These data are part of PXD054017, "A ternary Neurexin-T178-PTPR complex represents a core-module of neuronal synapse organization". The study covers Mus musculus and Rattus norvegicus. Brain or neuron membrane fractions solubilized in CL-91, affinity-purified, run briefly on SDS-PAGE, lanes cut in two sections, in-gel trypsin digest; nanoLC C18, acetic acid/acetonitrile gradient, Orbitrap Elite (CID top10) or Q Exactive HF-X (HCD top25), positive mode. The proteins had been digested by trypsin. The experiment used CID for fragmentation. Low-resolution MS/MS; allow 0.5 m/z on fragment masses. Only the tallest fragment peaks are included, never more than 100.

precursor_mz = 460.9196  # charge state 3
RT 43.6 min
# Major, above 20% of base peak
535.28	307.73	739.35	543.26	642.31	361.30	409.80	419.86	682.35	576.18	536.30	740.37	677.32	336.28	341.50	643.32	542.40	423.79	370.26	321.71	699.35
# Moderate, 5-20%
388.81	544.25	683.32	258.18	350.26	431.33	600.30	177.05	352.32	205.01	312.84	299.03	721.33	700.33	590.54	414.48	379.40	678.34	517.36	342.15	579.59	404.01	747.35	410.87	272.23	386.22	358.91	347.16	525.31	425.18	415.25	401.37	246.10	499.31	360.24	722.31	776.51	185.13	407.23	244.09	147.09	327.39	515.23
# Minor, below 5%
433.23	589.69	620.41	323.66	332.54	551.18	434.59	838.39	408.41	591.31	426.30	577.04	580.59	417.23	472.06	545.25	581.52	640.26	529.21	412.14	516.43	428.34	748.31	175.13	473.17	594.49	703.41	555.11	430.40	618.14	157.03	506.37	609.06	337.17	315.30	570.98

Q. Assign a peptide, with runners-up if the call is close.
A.
- SDRLAVGFSTTVK (prob. 0.99)

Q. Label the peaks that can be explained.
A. y5 (535.28); y7 (739.35); b5 (543.26); b6 (642.31); y8^2 (419.86); y6 (682.35); y5+i (536.30); y7+i (740.37); y6^2 or b7-18^2 (341.50); b6+i (643.32); b8^2 (423.79); y7^2 (370.26); b6^2 (321.71); b7 (699.35); b5+i (544.25); y6+i (683.32); b7^2 (350.26); b6-18^2 (312.84); y7-18 (721.33); b7+i (700.33); y3 (347.16); y2 (246.10); y1 (147.09); y8 (838.39)

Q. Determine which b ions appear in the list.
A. b5, b6, b7 and b8.

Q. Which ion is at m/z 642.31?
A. That's b6 at m/z 642.31, in other words the first 6 residues (SDRLAV), charge 1+.